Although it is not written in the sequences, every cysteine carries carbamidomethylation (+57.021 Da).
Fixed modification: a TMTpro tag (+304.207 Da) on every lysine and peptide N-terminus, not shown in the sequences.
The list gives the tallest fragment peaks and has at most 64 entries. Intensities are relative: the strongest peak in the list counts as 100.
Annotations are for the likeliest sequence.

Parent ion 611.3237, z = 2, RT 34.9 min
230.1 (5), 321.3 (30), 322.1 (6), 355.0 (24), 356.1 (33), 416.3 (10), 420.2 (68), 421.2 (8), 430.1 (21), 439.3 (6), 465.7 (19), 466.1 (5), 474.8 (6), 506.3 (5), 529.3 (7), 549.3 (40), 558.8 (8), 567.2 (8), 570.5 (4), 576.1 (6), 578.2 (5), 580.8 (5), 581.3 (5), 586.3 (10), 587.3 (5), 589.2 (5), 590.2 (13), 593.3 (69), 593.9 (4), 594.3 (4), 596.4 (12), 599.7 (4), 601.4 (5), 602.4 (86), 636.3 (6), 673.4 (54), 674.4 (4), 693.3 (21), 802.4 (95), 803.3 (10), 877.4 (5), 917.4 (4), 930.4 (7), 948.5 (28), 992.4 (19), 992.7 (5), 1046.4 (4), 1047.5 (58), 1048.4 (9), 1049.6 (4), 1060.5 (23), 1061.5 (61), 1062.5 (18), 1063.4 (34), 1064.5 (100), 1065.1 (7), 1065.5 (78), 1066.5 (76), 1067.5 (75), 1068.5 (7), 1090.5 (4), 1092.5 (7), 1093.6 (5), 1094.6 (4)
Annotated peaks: 420.2 b(1), 421.2 b(1) isotope, 529.3 y(5), 549.3 b(2), 586.3 y(6), 587.3 y(6) isotope, 602.4 precursor-H2O++, 636.3 b(3), 673.4 y(7), 674.4 y(7) isotope, 693.3 b(4), 802.4 y(8), 803.3 y(8) isotope, 877.4 b(6), 930.4 b(7)-H2O, 948.5 b(7), 1047.5 b(8), 1048.4 b(8) isotope
Sequence: DESGPSAVR
Confidence: almost certain
Modified residues: only the fixed ones | Calculated mass: 1220.6322 Da | Explained intensity: 38% | Bonds covered: 7 of 8 | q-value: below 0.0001 | Source protein: Putative serine/threonine phosphatase (KY5_4006, A0A291QC24) | Location: 274-282 | Organism: Streptomyces formicae | Measured neutral mass: 1220.633 Da | Order not shown by the fragments: P5-S6

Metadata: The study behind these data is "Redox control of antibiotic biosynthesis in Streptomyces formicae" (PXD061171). The biological source of the sample is Streptomyces formicae. Recorded for this sample: material: whole-cell biomass; medium: SFM agar; time: 5 days growth. Peptides were produced with trypsin as the protease. MS/MS on Orbitrap Eclipse, fragmentation by CID. Fragment tolerance: 0.5 m/z.